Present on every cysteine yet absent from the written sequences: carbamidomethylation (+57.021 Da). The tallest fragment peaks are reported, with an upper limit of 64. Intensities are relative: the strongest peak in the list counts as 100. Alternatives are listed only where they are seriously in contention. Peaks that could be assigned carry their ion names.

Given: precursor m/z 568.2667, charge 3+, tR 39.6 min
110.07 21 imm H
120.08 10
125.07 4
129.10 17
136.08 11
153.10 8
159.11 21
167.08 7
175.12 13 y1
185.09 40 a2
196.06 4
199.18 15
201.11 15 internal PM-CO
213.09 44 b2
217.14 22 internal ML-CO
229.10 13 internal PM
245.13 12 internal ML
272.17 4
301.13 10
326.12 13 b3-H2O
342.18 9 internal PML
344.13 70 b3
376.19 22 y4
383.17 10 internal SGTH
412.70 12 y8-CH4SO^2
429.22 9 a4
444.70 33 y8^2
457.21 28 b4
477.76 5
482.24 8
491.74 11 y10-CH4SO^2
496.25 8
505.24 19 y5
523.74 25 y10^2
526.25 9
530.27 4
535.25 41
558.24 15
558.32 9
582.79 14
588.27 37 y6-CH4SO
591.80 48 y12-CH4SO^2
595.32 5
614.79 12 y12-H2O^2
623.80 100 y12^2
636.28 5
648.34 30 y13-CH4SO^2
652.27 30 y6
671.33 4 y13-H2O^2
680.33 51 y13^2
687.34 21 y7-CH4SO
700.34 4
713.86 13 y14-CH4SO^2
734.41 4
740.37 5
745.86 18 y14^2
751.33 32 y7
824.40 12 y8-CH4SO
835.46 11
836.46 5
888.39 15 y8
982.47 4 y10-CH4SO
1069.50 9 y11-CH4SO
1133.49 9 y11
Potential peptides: {"DPMLLSGTHVM[+15.9949]EGSGR": "99%"}
Modified residues: oxidation on M11; Molecular formula: C69H115N21O25S2; Theoretical neutral mass: 1701.7814 Da; Precursor error: -1.9 ppm; Matched intensity: 77%

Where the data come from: The biological source of the sample is Homo sapiens. Protease used: trypsin. Spectra were acquired by HCD fragmentation.